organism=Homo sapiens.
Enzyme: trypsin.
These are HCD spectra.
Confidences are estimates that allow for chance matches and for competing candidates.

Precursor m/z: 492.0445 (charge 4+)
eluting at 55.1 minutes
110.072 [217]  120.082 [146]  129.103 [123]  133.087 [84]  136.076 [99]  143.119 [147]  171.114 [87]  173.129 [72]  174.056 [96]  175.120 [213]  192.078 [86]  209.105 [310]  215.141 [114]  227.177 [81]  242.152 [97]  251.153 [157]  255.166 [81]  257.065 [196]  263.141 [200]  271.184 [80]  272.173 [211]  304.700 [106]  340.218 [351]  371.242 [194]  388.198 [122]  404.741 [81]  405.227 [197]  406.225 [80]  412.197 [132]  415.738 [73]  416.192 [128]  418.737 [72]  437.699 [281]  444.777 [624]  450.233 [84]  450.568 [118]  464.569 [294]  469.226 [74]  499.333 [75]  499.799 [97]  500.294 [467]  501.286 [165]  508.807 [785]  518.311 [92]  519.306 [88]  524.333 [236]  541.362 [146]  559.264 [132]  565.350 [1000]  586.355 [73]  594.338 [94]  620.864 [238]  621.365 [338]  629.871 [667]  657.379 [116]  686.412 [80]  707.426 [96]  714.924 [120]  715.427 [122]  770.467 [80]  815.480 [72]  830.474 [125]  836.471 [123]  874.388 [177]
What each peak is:
175.12: y1
541.36: y4
271.18: y4++
371.24: y6++
444.78: y7++
508.81: y8++
565.35: y9++
629.87: y10++
686.41: y11++
714.92: y12++
586.36: y15+++
209.11: b2
594.34: b6
707.43: b7
836.47: b8
418.74: b8++
524.33: y4-NH3
499.80: y8-H2O++
500.29: y8-NH3++
620.86: y10-H2O++
406.23: b4-H2O
519.31: b5-H2O
830.47: b15-H2O++
143.12: internal-IG-CO
171.11: internal-IG
242.15: internal-LQ
110.07: imm(H)
120.08: imm(F)
621.37: y10-H2O++ isotope
715.43: y12++ isotope
Potential peptides: {"AHKSIGLELQFSIPRLR": "99%"}
Mods: none
Molecular formula: C89H149N27O23
Calculated monoisotopic mass: 1964.1320 Da
Backbone bonds with an ion: 10 of 16
Protein match: CUB domain-containing protein 1 (CDCP1, Q9H5V8)
Location: 131-147
Organism: Homo sapiens
Observed mass: 1964.149 Da
Residues whose order the peaks leave open: A1-H2, K3-I5, S12-I13, P14-L16